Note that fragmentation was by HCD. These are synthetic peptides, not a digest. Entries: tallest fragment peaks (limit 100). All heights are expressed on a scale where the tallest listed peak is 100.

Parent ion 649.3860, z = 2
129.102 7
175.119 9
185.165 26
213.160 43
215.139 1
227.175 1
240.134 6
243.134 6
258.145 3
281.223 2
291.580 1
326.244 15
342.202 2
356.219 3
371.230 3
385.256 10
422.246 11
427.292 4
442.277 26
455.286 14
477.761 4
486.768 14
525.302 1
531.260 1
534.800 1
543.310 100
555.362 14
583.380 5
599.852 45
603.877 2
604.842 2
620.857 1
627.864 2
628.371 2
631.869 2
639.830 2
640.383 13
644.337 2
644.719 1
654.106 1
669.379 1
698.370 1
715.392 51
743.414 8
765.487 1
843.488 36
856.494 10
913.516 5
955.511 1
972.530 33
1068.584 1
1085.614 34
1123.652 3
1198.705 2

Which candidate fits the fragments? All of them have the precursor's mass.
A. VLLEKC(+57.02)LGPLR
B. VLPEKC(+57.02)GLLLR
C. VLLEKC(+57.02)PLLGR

Option A. The matched b and y ions number 21 for A, 7 for B and 17 for C.

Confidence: almost certain
Peak assignments: {"175.119": "y(1)", "385.256": "y(3)", "442.277": "y(4)", "555.362": "y(5)", "715.392": "y(6)", "843.488": "y(7)", "422.246": "y(7)++", "972.530": "y(8)", "486.768": "y(8)++", "1085.614": "y(9)", "543.310": "y(9)++", "1198.705": "y(10)", "599.852": "y(10)++", "213.160": "b(2)", "326.244": "b(3)", "455.286": "b(4)", "583.380": "b(5)", "743.414": "b(6)", "856.494": "b(7)", "913.516": "b(8)", "1123.652": "b(10)", "698.370": "y(6)-NH3", "955.511": "y(8)-NH3", "477.761": "y(8)-H2O++", "1068.584": "y(9)-NH3", "534.800": "y(9)-NH3++", "185.165": "a(2)", "427.292": "a(4)", "640.383": "p-H2O++", "215.139": "LE-CO internal", "227.175": "LL internal", "240.134": "EK-H2O internal", "243.134": "LE internal", "258.145": "EK internal", "356.219": "LLE internal", "371.230": "LEK internal", "531.260": "LEKC(+57.02) internal"}